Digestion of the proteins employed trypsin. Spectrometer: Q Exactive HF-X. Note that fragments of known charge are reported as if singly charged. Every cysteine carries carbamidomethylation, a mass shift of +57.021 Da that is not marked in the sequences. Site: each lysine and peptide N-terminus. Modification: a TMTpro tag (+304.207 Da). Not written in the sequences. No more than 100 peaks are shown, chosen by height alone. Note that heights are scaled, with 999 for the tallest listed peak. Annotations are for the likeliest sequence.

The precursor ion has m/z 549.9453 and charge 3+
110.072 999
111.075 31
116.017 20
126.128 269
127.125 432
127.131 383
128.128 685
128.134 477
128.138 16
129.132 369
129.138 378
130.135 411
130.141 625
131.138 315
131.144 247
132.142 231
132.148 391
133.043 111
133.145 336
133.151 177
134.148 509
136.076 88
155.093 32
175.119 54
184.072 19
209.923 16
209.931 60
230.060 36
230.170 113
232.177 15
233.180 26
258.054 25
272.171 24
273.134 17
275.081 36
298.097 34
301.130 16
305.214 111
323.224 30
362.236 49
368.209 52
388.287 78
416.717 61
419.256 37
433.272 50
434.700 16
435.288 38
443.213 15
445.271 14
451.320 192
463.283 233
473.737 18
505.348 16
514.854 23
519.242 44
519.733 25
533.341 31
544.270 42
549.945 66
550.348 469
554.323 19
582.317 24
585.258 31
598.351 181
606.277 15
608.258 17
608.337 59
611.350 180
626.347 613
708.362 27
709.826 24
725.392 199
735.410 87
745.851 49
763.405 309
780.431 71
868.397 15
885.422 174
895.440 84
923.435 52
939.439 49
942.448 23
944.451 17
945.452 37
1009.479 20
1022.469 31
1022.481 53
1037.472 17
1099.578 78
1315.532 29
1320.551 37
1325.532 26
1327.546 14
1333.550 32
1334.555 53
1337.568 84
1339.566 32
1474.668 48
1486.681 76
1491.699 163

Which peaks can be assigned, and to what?
- 110.07: Imm-H
- 111.08: Imm-H isotope
- 126.13: tag reporter
- 127.13: tag reporter
- 127.13: tag reporter
- 128.13: tag reporter
- 128.13: tag reporter
- 128.14: tag reporter
- 129.13: tag reporter
- 129.14: tag reporter
- 130.14: tag reporter
- 130.14: tag reporter
- 131.14: tag reporter
- 131.14: tag reporter
- 132.14: tag reporter
- 132.15: tag reporter
- 133.04: Imm-C(cam)
- 133.15: tag reporter
- 133.15: tag reporter
- 134.15: tag reporter
- 136.08: Imm-Y
- 273.13: internal-YH-CO
- 275.08: internal-CN
- 298.10: internal-HC
- 301.13: internal-YH
- 305.21: cleaved tag
- 362.24: b1
- 434.70: y4-NH3²⁺
- 435.29: a2
- 443.21: y4²⁺
- 445.27: b2-H2O
- 451.32: y1
- 463.28: b2
- 519.24: b6²⁺
- 544.27: precursor-NH3³⁺
- 549.95: precursor³⁺
- 598.35: a3
- 608.34: b3-H2O
- 611.35: y2
- 626.35: b3
- 708.36: y3-NH3
- 725.39: y3
- 735.41: a4
- 763.41: b4
- 868.40: y4-NH3
- 885.42: y4
- 895.44: a5
- 923.44: b5
- 1009.48: a6
- 1022.48: y5
- 1037.47: b6

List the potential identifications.
GTYHCNCK
Confidence: almost certain, 99%
Other candidates: n/a